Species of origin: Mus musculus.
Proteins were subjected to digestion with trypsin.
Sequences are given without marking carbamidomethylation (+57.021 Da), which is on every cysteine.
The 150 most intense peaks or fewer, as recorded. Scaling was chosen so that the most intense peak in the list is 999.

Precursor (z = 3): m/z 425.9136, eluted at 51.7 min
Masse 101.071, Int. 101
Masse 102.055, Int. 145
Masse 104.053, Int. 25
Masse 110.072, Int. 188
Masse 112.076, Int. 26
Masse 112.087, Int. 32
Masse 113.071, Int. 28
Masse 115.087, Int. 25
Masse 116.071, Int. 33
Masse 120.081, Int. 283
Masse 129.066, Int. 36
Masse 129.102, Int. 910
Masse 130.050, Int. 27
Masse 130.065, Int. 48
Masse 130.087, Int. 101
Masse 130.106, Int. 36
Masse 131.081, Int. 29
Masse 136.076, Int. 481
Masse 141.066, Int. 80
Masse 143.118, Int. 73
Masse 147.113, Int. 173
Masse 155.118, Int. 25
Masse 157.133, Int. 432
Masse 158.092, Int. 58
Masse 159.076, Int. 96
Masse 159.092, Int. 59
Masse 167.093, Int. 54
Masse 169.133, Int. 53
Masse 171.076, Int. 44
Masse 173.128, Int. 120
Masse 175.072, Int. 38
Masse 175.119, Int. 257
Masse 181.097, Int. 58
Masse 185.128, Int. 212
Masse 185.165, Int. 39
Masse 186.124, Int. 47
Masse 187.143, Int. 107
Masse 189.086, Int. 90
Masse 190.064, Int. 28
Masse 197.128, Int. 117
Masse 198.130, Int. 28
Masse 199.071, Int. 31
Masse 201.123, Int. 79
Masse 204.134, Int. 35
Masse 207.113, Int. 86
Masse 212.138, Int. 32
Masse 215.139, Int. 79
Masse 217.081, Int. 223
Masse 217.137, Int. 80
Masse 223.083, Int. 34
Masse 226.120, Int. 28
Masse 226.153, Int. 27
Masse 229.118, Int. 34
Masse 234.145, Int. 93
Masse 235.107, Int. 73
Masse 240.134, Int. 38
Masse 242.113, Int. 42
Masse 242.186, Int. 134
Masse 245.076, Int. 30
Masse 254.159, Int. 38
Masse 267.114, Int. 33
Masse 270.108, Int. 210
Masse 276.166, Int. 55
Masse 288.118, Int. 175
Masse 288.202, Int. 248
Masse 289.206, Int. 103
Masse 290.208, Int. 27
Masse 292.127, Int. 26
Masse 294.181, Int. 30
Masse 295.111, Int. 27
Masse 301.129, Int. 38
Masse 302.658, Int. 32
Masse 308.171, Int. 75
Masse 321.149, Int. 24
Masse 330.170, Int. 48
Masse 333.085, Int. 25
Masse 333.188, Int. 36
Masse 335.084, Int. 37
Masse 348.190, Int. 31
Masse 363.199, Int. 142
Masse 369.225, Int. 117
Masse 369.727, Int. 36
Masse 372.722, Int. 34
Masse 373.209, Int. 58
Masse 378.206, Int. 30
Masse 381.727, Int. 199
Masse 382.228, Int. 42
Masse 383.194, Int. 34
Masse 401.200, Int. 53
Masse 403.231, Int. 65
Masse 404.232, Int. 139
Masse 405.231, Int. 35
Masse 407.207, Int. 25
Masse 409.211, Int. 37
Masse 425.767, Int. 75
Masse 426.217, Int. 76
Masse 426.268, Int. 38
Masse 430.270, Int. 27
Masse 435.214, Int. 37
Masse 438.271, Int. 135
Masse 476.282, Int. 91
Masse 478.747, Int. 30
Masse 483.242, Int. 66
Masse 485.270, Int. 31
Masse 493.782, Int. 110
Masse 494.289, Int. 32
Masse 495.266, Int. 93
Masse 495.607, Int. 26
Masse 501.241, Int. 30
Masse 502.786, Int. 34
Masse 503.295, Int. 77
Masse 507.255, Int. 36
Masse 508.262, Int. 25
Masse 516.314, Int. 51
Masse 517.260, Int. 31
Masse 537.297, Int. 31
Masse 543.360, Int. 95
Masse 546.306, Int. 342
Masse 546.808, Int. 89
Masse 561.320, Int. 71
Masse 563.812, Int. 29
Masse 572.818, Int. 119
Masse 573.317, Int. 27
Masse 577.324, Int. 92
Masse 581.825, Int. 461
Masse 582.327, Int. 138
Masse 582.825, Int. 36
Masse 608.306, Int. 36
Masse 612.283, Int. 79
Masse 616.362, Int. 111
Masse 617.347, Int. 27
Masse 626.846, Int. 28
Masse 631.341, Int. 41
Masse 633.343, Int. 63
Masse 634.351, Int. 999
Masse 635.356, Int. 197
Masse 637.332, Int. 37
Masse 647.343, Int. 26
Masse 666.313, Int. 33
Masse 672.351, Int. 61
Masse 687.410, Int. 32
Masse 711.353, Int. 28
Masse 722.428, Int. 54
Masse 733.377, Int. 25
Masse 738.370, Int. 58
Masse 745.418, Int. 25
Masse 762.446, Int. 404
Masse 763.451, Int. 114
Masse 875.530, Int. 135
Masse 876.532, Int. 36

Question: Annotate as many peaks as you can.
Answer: 634.351 is y6, 581.825 is y11^2, 157.133 is a2, 762.446 is y7, 546.306 is y10^2, 175.119 is y1, 185.128 is b2, 270.108 is int. ASE-H2O, 381.727 is y7^2, 635.356 is y6 M+1, 288.118 is int. ASE, 102.055 is E immonium, 363.199 is y3, 582.327 is y11^2 M+1, 438.271 is y8^2, 875.530 is y8, 572.818 is y11-H2O^2, 763.451 is y7 M+1, 493.782 is y9-H2O^2, 577.324 is y5, 476.282 is y4, 546.808 is y10^2 M+1, 158.092 is y1-NH3, 373.209 is a4, 276.166 is y2, 401.200 is b4, 382.228 is y7^2 M+1, 582.825 is y11^2 M+2, 876.532 is y8 M+1, 502.786 is y9^2, 383.194 is b4-H2O, 372.722 is y7-H2O^2, 494.289 is y9-H2O^2 M+1, 112.087 is R-NH3 immonium, 537.297 is y10-H2O^2, 573.317 is y11-H2O^2 M+1, 745.418 is y7-NH3

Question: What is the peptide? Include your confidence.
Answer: IASELKGTISTR
How sure: 99%
Alternative assignments: none found